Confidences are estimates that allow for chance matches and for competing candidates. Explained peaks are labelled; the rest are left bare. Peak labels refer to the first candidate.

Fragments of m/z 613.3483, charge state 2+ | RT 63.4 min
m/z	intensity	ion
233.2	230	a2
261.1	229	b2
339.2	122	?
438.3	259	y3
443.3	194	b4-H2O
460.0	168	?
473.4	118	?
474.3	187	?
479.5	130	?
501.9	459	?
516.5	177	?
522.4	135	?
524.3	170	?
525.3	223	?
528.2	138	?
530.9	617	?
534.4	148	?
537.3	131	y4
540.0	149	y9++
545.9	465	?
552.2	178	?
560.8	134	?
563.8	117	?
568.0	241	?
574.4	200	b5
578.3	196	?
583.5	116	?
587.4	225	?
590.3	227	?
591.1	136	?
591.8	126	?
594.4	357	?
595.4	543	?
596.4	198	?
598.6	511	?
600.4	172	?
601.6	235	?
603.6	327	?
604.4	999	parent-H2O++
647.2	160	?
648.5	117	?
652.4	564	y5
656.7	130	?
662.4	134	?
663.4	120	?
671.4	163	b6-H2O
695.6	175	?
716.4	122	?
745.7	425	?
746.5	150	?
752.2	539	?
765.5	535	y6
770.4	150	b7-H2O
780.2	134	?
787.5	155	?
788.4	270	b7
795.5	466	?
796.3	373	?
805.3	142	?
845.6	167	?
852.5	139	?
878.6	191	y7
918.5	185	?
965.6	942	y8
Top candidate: FLSLLDVYQK
Match probability: 0.99
Alternatives: n/a
Monoisotopic mass: 1224.6754 Da | Intensity explained: 32% | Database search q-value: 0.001 | Protein: Protein HflK (BAE27_14625, A0A1E7YSV5) | Location: 302-311

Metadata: In terms of species, the sample is from Acidithiobacillus caldus. Protein cleavage by trypsin. Spectra from LTQ Orbitrap Elite, fragmentation method CID. Fragment masses are of low resolution, good to about 0.5 m/z.